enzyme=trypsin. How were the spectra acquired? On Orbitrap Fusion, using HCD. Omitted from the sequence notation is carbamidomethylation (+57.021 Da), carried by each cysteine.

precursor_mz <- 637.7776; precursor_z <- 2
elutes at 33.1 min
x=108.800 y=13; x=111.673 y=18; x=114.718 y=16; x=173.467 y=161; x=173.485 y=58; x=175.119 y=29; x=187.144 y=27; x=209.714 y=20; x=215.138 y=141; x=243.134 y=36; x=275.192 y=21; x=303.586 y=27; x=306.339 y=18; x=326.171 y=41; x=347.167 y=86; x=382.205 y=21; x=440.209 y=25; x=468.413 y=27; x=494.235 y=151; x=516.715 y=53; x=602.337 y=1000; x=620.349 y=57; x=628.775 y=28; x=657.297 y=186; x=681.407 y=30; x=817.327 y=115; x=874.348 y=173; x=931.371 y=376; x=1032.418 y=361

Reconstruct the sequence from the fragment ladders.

With a charge of 2+, the precursor at m/z 637.7776 amounts to 1273.541 Da as a neutral molecule.

Reading the y ions from the C-terminus, with water plus a proton (19.018) as the start:
y1 175.119: +156.101 = R
y3 347.167: +172.048 = a gap that may be D + G (this step gives no order)
y4 494.235: +147.068 = F
y5 657.297: +163.062 = Y
y6 817.327: +160.030 = C(+57.02)
y7 874.348: +57.021 = G
y8 931.371: +57.023 = G
y9 1032.418: +101.047 = T
From: last y ion; to: whole peptide (MH+); difference: 242.13 = a gap that may be E + L/I, or K + N (this step gives no order)

Partial sequence: {242.13}TGGCYF{172.048}R.

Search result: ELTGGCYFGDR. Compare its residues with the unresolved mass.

242.13 = EL (calculated 242.127)
172.048 = GD (calculated 172.048)
Peptide mass: 1273.540 Da (calculated).

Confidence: 0.99
Marked peaks:
ion	m/z
y8	931.37
y9	1032.42
y5	657.30
y7	874.35
y4	494.24
a2	215.14
y6	817.33
y3	347.17
y9(2+)	516.72
b3-H2O	326.17
b2	243.13
y1	175.12
prec-H2O(2+)	628.78
b5-H2O	440.21